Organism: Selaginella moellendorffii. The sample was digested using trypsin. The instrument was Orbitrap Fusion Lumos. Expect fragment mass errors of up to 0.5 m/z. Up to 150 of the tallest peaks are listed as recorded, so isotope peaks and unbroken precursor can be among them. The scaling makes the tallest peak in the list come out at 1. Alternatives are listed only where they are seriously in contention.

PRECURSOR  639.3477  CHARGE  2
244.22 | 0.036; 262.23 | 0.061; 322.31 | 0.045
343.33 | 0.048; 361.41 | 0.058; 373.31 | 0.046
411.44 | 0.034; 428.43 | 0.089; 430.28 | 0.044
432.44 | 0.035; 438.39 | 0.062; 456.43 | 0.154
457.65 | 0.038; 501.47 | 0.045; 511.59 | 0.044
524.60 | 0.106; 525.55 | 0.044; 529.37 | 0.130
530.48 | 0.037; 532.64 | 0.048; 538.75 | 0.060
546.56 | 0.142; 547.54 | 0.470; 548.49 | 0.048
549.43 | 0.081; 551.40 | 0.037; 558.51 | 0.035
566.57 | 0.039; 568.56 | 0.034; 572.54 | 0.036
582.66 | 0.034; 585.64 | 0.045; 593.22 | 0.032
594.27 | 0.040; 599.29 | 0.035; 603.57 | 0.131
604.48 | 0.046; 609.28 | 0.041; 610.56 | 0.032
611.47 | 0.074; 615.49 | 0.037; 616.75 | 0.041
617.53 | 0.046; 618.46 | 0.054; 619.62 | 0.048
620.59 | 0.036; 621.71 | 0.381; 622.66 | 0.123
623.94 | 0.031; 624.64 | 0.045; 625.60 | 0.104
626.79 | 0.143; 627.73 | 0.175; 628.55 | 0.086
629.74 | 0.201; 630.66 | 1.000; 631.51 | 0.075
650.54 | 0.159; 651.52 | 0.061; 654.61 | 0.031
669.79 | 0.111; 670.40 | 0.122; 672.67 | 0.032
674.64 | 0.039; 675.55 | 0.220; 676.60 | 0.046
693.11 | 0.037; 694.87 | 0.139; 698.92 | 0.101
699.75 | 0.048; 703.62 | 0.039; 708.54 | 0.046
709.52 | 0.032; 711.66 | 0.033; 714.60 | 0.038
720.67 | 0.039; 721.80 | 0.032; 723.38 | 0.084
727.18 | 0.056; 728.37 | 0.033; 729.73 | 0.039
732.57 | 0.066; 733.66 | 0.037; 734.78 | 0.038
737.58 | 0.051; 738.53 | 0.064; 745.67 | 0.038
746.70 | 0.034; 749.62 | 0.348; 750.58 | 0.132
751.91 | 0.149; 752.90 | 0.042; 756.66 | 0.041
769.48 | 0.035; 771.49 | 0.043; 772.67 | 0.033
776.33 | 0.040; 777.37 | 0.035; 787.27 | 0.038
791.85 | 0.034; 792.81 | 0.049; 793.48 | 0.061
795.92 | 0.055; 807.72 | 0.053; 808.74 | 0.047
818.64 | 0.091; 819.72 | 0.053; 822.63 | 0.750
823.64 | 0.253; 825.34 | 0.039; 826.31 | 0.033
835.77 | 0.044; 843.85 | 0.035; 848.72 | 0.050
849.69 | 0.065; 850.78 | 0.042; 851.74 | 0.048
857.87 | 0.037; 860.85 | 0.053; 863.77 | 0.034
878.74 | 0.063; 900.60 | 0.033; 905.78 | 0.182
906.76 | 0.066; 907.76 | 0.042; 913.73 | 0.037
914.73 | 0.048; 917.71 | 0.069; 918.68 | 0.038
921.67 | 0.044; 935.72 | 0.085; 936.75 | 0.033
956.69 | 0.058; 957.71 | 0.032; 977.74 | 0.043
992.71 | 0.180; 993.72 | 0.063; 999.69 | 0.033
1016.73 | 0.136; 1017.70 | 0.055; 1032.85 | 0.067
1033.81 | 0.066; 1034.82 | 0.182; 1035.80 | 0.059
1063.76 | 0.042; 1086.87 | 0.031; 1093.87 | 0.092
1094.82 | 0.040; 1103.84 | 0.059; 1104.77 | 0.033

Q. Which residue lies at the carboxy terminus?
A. R (arginine).

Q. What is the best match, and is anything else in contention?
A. ALTGIFENAVSR
Posterior probability: 99%

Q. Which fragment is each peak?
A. 262.23: y(2), 361.41: y(3), 428.43: a(5), 432.44: y(4), 456.43: b(5), 529.37: y(5)-NH3, 530.48: y(5)-NH3 iso1, 546.56: y(5), 547.54: y(10) 2+, 603.57: b(6), 604.48: b(6) iso1, 630.66: precursor-H2O 2+, 675.55: y(6), 676.60: y(6) iso1, 714.60: b(7)-H2O, 732.57: b(7), 733.66: b(7) iso1, 818.64: a(8), 822.63: y(7), 823.64: y(7) iso1, 900.60: b(9)-NH3, 935.72: y(8), 936.75: y(8) iso1, 992.71: y(9), 993.72: y(9) iso1, 999.69: b(10)-NH3, 1016.73: b(10), 1017.70: b(10) iso1, 1093.87: y(10), 1094.82: y(10) iso1, 1103.84: b(11), 1104.77: b(11) iso1

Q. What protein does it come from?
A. ABC1 atypical kinase-like domain-containing protein (SELMODRAFT_88561, D8R9T3), residues 376 to 387.

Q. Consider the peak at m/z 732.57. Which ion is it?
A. The annotation at m/z 732.57 is b(7), which stands for the first 7 residues (ALTGIFE), charge 1+.